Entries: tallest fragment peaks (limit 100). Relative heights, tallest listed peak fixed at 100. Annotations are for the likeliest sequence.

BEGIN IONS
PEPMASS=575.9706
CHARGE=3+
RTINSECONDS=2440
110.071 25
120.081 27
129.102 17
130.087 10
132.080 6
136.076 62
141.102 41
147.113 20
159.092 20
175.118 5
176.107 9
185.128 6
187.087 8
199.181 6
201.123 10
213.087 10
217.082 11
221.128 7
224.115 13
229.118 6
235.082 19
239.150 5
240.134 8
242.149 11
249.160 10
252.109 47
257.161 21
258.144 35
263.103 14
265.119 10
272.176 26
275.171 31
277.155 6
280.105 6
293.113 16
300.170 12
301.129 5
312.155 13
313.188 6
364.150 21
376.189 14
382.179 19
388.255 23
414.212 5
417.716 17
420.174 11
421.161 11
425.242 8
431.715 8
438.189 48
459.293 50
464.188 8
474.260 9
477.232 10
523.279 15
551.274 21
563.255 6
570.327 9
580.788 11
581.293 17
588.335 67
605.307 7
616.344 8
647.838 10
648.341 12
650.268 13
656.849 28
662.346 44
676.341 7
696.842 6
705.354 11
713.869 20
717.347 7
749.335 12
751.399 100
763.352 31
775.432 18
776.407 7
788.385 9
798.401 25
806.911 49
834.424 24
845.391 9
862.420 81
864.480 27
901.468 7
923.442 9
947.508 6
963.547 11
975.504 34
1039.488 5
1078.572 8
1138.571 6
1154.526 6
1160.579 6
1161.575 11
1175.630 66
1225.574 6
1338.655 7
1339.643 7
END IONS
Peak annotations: y1 +K = 147.11, y2 +Q = 275.17, y3 +L = 388.26, y4 +A = 459.29, y5 +E = 588.34, y6 +Y = 751.40, y7 +L = 864.48, y8 +V = 963.55, y9 +D = 1078.57, y10 +P = 1175.63, y11^2+ +H = 656.85, y12^2+ +N = 713.87, y13^2+ +W = 806.91, b2 +IW = 300.17, b3 +N = 414.21, b4 +H = 551.27, b6 +PD = 763.35, b6^2+ = 382.18, b7 +V = 862.42, b7^2+ = 431.72, b8 +L = 975.50, b9 +Y = 1138.57, b11 +EA = 1338.66, y1-H2O = 129.10, y1-NH3 = 130.09, y2-H2O = 257.16, y2-NH3 = 258.14, y5-H2O = 570.33, y11-H2O^2+ = 647.84, y11-NH3^2+ = 648.34, y12-NH3^2+ = 705.35, y13-NH3^2+ = 798.40, b7-NH3 = 845.39, a2 = 272.18, a4 = 523.28, a7 = 834.42, a8 = 947.51, int. AL = 185.13, int. PD = 213.09, int. NH-CO = 224.12, int. LQ = 242.15, int. LY-CO = 249.16, int. NH = 252.11, int. YE-CO = 265.12, int. LY = 277.16, int. YE = 293.11, int. WN = 301.13, int. PDV = 312.16, int. ALQ = 313.19, int. YEA = 364.15, int. PDVL = 425.24, int. WNH = 438.19, int. NHPD = 464.19, int. LYEA = 477.23, int. PDVLYE = 717.35, immonium H = 110.07, immonium Y = 136.08, immonium W = 159.09
Best candidate: IWNHPDVLYEALQK, 99%
Modifications: none
Monoisotopic mass: 1724.8886 Da
Intensity explained: 73%
Bonds covered: 13 of 13

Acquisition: Sample details: run type: standard. Spectra were acquired by HCD fragmentation. The peptides are synthetic standards.